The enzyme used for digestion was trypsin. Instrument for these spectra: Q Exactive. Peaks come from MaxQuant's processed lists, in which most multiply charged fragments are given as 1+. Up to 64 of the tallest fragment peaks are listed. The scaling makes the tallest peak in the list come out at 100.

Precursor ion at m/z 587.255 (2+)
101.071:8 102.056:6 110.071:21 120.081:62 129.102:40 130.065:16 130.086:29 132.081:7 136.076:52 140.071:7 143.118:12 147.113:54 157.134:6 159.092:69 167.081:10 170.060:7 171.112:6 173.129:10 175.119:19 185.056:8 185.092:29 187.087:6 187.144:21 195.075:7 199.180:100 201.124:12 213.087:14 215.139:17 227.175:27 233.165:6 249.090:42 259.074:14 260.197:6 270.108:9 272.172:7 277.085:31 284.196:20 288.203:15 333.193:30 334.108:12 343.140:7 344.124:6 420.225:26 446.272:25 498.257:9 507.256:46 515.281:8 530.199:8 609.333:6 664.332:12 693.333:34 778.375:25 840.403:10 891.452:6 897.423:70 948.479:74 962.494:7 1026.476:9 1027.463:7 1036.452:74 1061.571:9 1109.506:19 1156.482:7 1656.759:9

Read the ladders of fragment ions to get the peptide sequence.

The precursor's neutral mass is 1172.495 Da, given m/z 587.255 and charge 2+.

y series, read from the C-terminus, beginning at water plus a proton (19.018):
y1 147.113: +128.095 = K
y2 333.193: +186.080 = W
y3 420.225: +87.032 = S
y4 507.256: +87.031 = S
y5 693.333: +186.077 = W
y6 840.403: +147.070 = F
y7 897.423: +57.020 = G
y8 1026.476: +129.053 = E
From the last y ion to the whole peptide (MH+): 147.03 = M(+15.99)

For the b series, read from the N-terminus and start from a proton (1.007):
b2 277.085: +276.078 = possibly E + M(+15.99)
b3 334.108: +57.023 = G

The peptide assignment is M(ox)EGFWSSWK, for which the calculated mass is 1172.496 Da.

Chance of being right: 99%
Identified fragments:
| m/z | ion |
|---|---|
| 102.06 | imm. E |
| 120.08 | imm. F |
| 129.10 | y1-H2O |
| 130.09 | y1-NH3 |
| 147.11 | y1 |
| 159.09 | imm. W |
| 213.09 | b2-CH4SO |
| 249.09 | a2 |
| 259.07 | b2-H2O |
| 270.11 | b3-CH4SO |
| 277.09 | b2 |
| 333.19 | y2 |
| 334.11 | b3 |
| 420.23 | y3 |
| 507.26 | y4 |
| 693.33 | y5 |
| 840.40 | y6 |
| 897.42 | y7 |
| 1026.48 | y8 |